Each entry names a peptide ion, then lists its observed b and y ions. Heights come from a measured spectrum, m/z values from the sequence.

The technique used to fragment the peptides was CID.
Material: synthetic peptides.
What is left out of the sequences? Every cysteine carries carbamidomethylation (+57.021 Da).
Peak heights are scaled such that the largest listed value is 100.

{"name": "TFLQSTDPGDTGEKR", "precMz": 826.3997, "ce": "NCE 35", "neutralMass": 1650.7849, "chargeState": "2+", "mz": [1477.681,1403.676,1349.586,1290.592,1220.543,1163.521,1162.533,1075.501,1062.474,974.454,947.447,890.425,859.427,793.373,762.374,739.344,705.353,702.342,678.346,645.800,590.326,581.770,577.298,538.254,490.266,489.278,487.731,432.257,430.217,381.691,362.207,303.214,249.123], "relInt": [1,1,2,2,1,4,9,5,6,5,1,1,100,33,1,1,1,8,2,2,18,1,2,1,4,1,1,3,2,1,2,3,2], "ion": ["b14","y13","b13","y12","b12","b11","y11","y10","b10","y9","b9","b8","y8","b7","y7","b14²⁺","y6","y13²⁺","b6","y12²⁺","y5","y11²⁺","b5","y10²⁺","b4","y4","y9²⁺","y3","y8²⁺","y7²⁺","b3","y2","b2"]}

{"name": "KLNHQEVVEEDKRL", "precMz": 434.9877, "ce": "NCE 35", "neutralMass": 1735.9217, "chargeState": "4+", "mz": [1077.569,987.547,948.526,888.479,849.458,804.921,803.421,789.410,750.389,748.379,725.370,691.357,661.323,660.367,622.828,621.347,603.809,558.798,539.288,536.950,535.950,531.325,499.255,494.277,493.288,483.916,474.767,461.241,444.743,441.218,425.233,416.298,415.554,402.875,395.209,375.698,372.868,359.861,356.229,330.687,329.854,316.847,311.177,288.203,283.824,266.166,263.808,250.801,247.148,242.186,220.794,208.653,177.780,165.101,132.102], "relInt": [1,1,1,2,3,1,1,5,1,2,1,9,9,6,21,1,29,37,22,100,2,57,57,61,35,1,11,13,19,1,6,31,35,70,15,9,1,1,3,21,3,1,10,11,1,83,1,1,12,1,1,16,1,1,1], "ion": ["b9","y8","b8","y7","b7","y13²⁺","b13²⁺","y6","b6","y12²⁺","b12²⁺","y11²⁺","b11²⁺","y5","y10²⁺","b5","b10²⁺","y9²⁺","b9²⁺","y13³⁺","b13³⁺","y4","y12³⁺","y8²⁺","b4","b12³⁺","b8²⁺","y11³⁺","y7²⁺","b11³⁺","b7²⁺","y3","y10³⁺","b10³⁺","y6²⁺","b6²⁺","y9³⁺","b9³⁺","b3","y5²⁺","y8³⁺","b8³⁺","b5²⁺","y2","b7³⁺","y4²⁺","y6³⁺","b6³⁺","b4²⁺","b2","y5³⁺","y3²⁺","y4³⁺","b4³⁺","y1"]}

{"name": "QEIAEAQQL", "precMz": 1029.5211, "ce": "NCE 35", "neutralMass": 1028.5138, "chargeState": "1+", "mz": [901.463,898.427,772.420,770.368,659.336,642.309,588.299,571.272,459.256,442.230,388.219,371.193], "relInt": [2,100,25,68,36,42,18,23,11,7,9,16], "ion": ["y8","b8","y7","b7","y6","b6","y5","b5","y4","b4","y3","b3"]}

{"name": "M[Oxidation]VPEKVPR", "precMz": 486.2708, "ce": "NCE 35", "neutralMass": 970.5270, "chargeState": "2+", "mz": [824.499,797.423,725.430,700.370,628.378,601.301,499.335,473.206,412.753,399.215,371.240,363.219,350.689,344.164,314.692,301.154,272.172,250.171,247.111,175.119], "relInt": [1,1,100,4,2,1,8,3,1,1,7,57,1,1,1,1,6,1,16,2], "ion": ["y7","b7","y6","b6","y5","b5","y4","b4","y7²⁺","b7²⁺","y3","y6²⁺","b6²⁺","b3","y5²⁺","b5²⁺","y2","y4²⁺","b2","y1"]}

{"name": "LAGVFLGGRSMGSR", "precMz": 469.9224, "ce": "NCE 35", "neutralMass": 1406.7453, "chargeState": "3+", "mz": [1067.542,958.547,920.473,807.389,750.368,715.414,693.346,658.392,647.838,617.324,612.319,601.371,583.809,573.808,545.297,537.245,534.274,488.287,460.740,450.213,436.261,404.198,375.687,341.218,319.172,269.126,262.151,242.150,225.610,185.128,175.119,160.090], "relInt": [1,1,1,1,1,1,1,1,16,1,100,2,4,1,1,1,24,1,8,4,1,6,1,5,1,1,1,2,1,7,1,1], "ion": ["y10","b10","y9","y8","y7","b8","y6","b7","y13²⁺","b13²⁺","y12²⁺","b6","y11²⁺","b12²⁺","b11²⁺","y5","y10²⁺","b5","y9²⁺","y4","b9²⁺","y8²⁺","y7²⁺","b4","y3","y5²⁺","y2","b3","y4²⁺","b2","y1","y3²⁺"]}

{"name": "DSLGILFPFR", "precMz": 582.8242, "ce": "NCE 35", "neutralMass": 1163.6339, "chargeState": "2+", "mz": [990.529,962.582,849.498,843.461,792.477,746.408,679.393,599.340,566.309,525.311,486.256,481.795,425.253,419.240,373.172,340.200,322.187,316.150,203.066,175.119], "relInt": [1,1,18,1,9,27,100,44,91,1,50,11,1,42,11,1,1,2,1,1], "ion": ["b9","y8","y7","b8","y6","b7","y5","b6","y4","y9²⁺","b5","y8²⁺","y7²⁺","y3","b4","y5²⁺","y2","b3","b2","y1"]}

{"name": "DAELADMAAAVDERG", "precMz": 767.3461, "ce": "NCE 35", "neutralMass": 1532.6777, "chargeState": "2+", "mz": [1347.621,1302.552,1218.578,1173.509,1105.494,1058.482,1034.457,959.414,919.430,888.377,817.340,788.390,746.303,729.830,717.353,709.833,674.314,646.315,615.262,609.793,575.278,553.251,500.235,476.210,460.219,429.198,361.183,359.180,316.114,232.140], "relInt": [1,6,5,6,23,91,33,53,14,63,51,37,30,69,62,5,11,73,12,1,53,2,17,100,1,7,25,1,6,3], "ion": ["y13","b13","y12","b12","y11","b11","y10","b10","y9","b9","b8","y8","b7","b14²⁺","y7","y14²⁺","y13²⁺","y6","b6","y12²⁺","y5","y11²⁺","b5","y4","y9²⁺","b4","y3","y7²⁺","b3","y2"]}

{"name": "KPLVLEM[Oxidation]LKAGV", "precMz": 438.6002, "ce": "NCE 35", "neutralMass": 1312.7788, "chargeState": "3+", "mz": [940.554,876.486,827.470,763.402,680.434,634.359,598.857,593.349,570.346,551.392,544.823,534.828,488.281,487.324,470.780,438.307,414.238,382.205,374.240,340.721,339.239,317.683,276.199,246.145,244.166,226.155,187.624,175.108,170.123], "relInt": [2,1,5,7,36,60,77,10,19,48,7,15,26,80,18,2,100,50,47,33,11,80,7,8,6,12,1,4,1], "ion": ["b8","y8","b7","y7","b6","y6","b11²⁺","y11²⁺","b10²⁺","b5","y10²⁺","b9²⁺","y9²⁺","y5","b8²⁺","b4","b7²⁺","y7²⁺","y4","b6²⁺","b3","y6²⁺","b5²⁺","y3","y5²⁺","b2","y4²⁺","y2","b3²⁺"]}

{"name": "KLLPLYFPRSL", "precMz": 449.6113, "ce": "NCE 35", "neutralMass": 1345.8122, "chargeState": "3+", "mz": [992.556,895.504,875.539,782.420,728.471,619.356,609.866,608.366,565.407,553.324,496.782,486.799,472.288,452.323,448.255,438.273,391.713,375.235,364.739,355.270,310.182,283.207,242.186,236.648,226.665,219.134,188.121,178.139,132.102], "relInt": [1,1,5,6,52,25,3,3,29,7,2,1,100,1,1,68,15,2,17,3,32,2,1,15,1,2,1,1,1], "ion": ["y8","y7","b7","y6","b6","y5","y10²⁺","b10²⁺","b5","y9²⁺","y8²⁺","b8²⁺","y4","b4","y7²⁺","b7²⁺","y6²⁺","y3","b6²⁺","b3","y5²⁺","b5²⁺","b2","y4²⁺","b4²⁺","y2","y3²⁺","b3²⁺","y1"]}

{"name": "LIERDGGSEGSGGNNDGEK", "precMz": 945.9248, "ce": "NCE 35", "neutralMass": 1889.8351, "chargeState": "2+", "mz": [1744.737,1664.674,1615.694,1558.673,1535.632,1443.646,1379.531,1329.603,1264.504,1215.560,1207.482,1158.539,1150.461,1101.517,1063.429,1014.485,957.464,934.386,889.383,877.365,872.872,832.841,828.421,808.351,790.333,779.840,768.319,741.389,733.311,722.327,684.367,676.290,665.305,627.346,608.284,562.247,551.262,532.218,512.319,507.746,467.697,448.204,356.218,333.177,276.155], "relInt": [12,1,4,100,1,9,9,12,60,12,4,12,5,21,5,14,40,38,3,8,6,15,15,1,19,1,28,11,9,2,5,2,3,70,1,7,1,1,9,1,1,8,1,36,1], "ion": ["b18","y17","b17","b16","y16","b15","y15","b14","y14","b13","y13","b12","y12","b11","y11","b10","b9","y10","y18²⁺","y9","b18²⁺","y17²⁺","b8","b17²⁺","y8","b16²⁺","y16²⁺","b7","y7","b15²⁺","b6","y6","b14²⁺","b5","b13²⁺","y5","b11²⁺","y11²⁺","b4","b10²⁺","y10²⁺","y4","b3","y3","y2"]}

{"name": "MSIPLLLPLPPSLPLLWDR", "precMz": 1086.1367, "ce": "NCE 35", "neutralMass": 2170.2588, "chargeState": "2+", "mz": [1997.154,1882.127,1743.057,1696.048,1629.973,1582.964,1516.889,1403.805,1372.827,1306.752,1259.743,1193.668,1096.615,1075.658,1020.616,999.562,978.606,977.100,920.558,912.530,865.522,815.490,799.446,768.469,702.406,702.393,655.385,597.338,589.309,542.301,476.225,429.217], "relInt": [1,3,1,4,4,1,16,100,4,6,2,42,1,1,8,3,9,3,35,3,2,3,8,9,3,3,4,4,2,3,2,1], "ion": ["b18","b17","y15","b16","y14","b15","y13","y12","b13","y11","b12","y10","y9","b10","y18²⁺","y8","b9","y17²⁺","y16²⁺","y7","b8","y14²⁺","y6","b7","y12²⁺","y5","b6","y10²⁺","y4","b5","y3","b4"]}

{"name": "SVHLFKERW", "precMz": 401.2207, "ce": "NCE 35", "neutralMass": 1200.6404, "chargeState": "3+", "mz": [878.488,841.457,765.404,712.414,618.336,584.319,557.811,508.277,499.283,490.241,439.748,437.251,421.232,383.206,361.198,356.711,324.167,309.672,292.663,245.624,205.097,187.108,181.103,162.587], "relInt": [1,1,4,1,2,1,3,100,4,6,7,2,1,2,1,1,2,1,1,1,1,4,1,1], "ion": ["y6","b7","y5","b6","y4","b5","y8²⁺","y7²⁺","b8²⁺","y3","y6²⁺","b4","b7²⁺","y5²⁺","y2","b6²⁺","b3","y4²⁺","b5²⁺","y3²⁺","y1","b2","y2²⁺","b3²⁺"]}

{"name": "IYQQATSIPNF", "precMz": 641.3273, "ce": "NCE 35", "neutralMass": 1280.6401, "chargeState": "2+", "mz": [1116.568,1005.500,1002.525,905.473,877.441,792.389,749.383,705.357,678.346,604.309,577.298,533.272,490.266,405.213,377.182,280.129,277.155], "relInt": [4,1,3,75,9,10,5,26,17,21,25,3,10,18,100,3,3], "ion": ["b10","y9","b9","b8","y8","b7","y7","b6","y6","b5","y5","b4","y4","b3","y3","y2","b2"]}